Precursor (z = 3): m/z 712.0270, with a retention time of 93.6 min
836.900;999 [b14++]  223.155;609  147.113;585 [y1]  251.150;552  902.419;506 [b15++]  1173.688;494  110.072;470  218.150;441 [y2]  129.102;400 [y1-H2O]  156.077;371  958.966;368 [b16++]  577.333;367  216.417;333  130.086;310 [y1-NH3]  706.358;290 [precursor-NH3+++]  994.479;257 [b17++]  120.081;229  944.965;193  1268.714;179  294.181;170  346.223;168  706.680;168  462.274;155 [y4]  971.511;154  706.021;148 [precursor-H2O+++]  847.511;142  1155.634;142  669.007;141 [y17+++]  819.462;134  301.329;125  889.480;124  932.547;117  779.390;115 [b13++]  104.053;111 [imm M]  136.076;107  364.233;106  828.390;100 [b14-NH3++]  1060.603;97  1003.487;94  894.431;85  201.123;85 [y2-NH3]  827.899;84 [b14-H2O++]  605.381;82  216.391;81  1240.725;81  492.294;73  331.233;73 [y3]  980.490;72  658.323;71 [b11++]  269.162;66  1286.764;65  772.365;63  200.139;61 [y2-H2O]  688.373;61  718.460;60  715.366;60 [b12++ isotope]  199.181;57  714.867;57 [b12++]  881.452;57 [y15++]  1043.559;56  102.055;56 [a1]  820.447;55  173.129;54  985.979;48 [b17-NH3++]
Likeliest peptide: ESRACLERIQELEDMLAK, high
Elemental formula: C88H152N26O31S2 | Monoisotopic mass: 2133.0558 Da | Backbone bonds with an ion: 9 of 17 | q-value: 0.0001 | Organism: Mus musculus | Residues the ladder does not order: S2-R3, A4-E11
Another precursor seems to contribute: HILQLIEPSVFK, 2+, precursor 712.42. Ions: b2 251.150, y2 294.181, b3 364.233, b4 492.294, y5 577.333, b6 718.460, y7 819.462, y8 932.547, y9 1060.603, y10 1173.688, y11 1286.764

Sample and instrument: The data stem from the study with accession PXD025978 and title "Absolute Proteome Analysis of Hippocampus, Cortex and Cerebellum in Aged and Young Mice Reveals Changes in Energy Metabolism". In terms of species, the sample is from Mus musculus. Sample details: strain: C57BL/10J; extract: SDS lysate, MED FASP LysC and trypsin digest. Digestion: trypsin. For these measurements the instrument was Q Exactive HF and fragmentation was done by HCD.